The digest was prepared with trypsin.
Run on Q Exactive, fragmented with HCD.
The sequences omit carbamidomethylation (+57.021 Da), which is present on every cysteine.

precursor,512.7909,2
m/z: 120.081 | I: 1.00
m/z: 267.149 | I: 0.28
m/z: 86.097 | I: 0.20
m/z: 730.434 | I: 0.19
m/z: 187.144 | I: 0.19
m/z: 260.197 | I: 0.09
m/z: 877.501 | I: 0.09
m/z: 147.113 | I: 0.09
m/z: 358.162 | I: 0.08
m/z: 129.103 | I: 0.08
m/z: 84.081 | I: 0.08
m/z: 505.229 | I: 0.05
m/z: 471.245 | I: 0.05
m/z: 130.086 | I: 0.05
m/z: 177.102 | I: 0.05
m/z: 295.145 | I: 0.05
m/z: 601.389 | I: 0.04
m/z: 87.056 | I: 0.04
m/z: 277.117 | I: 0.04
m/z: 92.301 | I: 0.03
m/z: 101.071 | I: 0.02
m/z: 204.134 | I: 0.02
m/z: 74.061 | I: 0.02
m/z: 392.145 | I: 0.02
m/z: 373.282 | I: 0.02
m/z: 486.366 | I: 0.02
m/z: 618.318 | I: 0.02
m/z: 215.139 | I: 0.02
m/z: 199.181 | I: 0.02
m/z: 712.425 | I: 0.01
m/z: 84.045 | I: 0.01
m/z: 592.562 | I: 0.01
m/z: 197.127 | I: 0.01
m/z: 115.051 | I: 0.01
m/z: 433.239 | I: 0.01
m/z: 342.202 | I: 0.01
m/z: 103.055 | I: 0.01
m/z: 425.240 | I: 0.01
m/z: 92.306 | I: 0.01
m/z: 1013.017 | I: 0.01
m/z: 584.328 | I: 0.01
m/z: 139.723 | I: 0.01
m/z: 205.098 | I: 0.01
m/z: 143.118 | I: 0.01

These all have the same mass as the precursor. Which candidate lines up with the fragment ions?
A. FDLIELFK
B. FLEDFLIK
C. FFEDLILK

Best fit: C

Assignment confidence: 99%
Interpreted peaks:
* 84.045 = immonium E-H2O
* 84.081 = immonium K-NH3
* 86.097 = immonium L/I
* 120.081 = immonium F
* 129.103 = y1-H2O
* 130.086 = y1-NH3
* 147.113 = y1
* 260.197 = y2
* 267.149 = a2
* 277.117 = internal FE
* 295.145 = b2
* 342.202 = internal DLI
* 358.162 = internal EDL
* 373.282 = y3
* 392.145 = internal FED
* 471.245 = internal EDLI
* 486.366 = y4
* 505.229 = internal FEDL
* 601.389 = y5
* 712.425 = y6-H2O
* 730.434 = y6
* 877.501 = y7